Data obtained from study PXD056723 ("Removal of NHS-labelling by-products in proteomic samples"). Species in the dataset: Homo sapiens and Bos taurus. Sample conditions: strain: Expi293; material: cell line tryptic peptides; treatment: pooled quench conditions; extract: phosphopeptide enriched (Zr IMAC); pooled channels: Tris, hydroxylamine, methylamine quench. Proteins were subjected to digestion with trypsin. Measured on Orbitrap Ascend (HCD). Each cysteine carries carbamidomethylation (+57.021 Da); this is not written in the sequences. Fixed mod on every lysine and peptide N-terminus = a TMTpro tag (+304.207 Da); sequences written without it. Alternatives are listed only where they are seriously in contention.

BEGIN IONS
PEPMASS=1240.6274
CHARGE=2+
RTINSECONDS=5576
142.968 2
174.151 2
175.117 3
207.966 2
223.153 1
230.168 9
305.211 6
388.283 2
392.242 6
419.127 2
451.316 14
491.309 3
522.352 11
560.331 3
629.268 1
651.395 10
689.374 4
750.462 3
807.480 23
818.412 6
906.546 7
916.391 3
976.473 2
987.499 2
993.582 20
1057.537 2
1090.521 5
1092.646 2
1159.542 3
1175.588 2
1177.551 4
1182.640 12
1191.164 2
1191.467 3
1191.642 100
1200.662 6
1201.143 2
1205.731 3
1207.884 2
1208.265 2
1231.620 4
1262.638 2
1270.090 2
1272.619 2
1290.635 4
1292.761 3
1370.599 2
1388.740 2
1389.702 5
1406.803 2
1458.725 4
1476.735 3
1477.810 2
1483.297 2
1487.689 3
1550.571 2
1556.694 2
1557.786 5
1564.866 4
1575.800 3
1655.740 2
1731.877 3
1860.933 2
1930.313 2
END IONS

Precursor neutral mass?
Neutral mass: 2479.240 Da; formula: (m/z − 1.00728) × 2.

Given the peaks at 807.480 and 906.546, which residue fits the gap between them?
Gap of 99.066 observed, consistent with residue mass 99.068 for valine (V).

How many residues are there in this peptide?
Peptide length = 18 residues.

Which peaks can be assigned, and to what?
- y_1, 451.316
- y_2, 522.352
- y_3, 651.395
- y_4, 750.462
- y_5, 807.480
- y_6, 906.546
- y_7, 993.582
- y_8, 1092.646
- y_9, 1205.731
- y_10, 1292.761
- y_11, 1406.803
- y_13, 1564.866
- b_1, 392.242
- b_2, 491.309
- b_5, 916.391
- b_11, 1487.689
- b_3-H3PO4, 560.331
- b_4-H3PO4, 689.374
- b_5-H3PO4, 818.412
- b_7-H3PO4, 976.473
- b_8-H3PO4, 1090.521
- b_9-H3PO4, 1177.551
- b_10-H3PO4, 1290.635
- b_10-H2O, 1370.599
- b_11-H3PO4, 1389.702
- b_12-H3PO4, 1476.735
- b_12-H2O, 1556.694
- b_13-H3PO4, 1575.800
- b_15-H3PO4, 1731.877
- b_16-H3PO4, 1860.933
- precursor-H3PO4^2+, 1191.642
- precursor-H2O^2+, 1231.620
- whole tag, 305.211

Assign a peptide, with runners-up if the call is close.
SVS[+79.9663]EESANSLVSVGVEAK (0.99)

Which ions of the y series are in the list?
y1, y2, y3, y4, y5, y6, y7, y8, y9, y10, y11 and y13.

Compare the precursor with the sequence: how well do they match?
The mass error is -12.2 ppm, as the calculated m/z is 1240.6425.

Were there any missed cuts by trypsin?
Count: 0.